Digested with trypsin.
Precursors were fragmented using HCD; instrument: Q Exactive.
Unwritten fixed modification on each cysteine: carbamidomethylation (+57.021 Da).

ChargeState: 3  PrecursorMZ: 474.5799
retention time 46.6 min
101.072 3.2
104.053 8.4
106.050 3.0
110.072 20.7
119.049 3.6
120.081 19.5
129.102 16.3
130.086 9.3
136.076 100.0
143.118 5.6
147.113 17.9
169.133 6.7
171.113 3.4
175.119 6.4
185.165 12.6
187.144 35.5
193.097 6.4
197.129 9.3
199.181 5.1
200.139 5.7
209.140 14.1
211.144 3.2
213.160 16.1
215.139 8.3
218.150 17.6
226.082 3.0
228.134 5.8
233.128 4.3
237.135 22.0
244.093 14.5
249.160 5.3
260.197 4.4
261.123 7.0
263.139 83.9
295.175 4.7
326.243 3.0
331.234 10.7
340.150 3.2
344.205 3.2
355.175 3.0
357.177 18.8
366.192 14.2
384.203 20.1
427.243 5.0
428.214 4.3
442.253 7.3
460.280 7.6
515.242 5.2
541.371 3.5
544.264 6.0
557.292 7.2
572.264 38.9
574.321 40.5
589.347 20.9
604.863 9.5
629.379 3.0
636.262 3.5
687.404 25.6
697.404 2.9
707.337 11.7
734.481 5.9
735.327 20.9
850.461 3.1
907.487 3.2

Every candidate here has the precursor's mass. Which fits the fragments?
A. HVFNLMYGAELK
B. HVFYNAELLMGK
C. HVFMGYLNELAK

Candidate C.

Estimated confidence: confident, 99%
Fragment annotation:
136.076 → immonium Y
574.321 → y5
572.264 → b5
687.404 → y6
237.135 → b2
735.327 → b6
110.072 → immonium H
384.203 → b3
120.081 → immonium F
357.177 → int(LNE)
147.113 → y1
218.150 → y2
129.102 → y1-H2O
244.093 → int(NE)
366.192 → b3-H2O
209.140 → a2
707.337 → a6
331.234 → y3
130.086 → y1-NH3
104.053 → immonium M
460.280 → y4
557.292 → y5-NH3
228.134 → int(LN)
200.139 → y2-H2O
515.242 → b4
428.214 → int(NELA)
907.487 → y8
344.205 → y6++
850.461 → y7
226.082 → int(NE-H2O)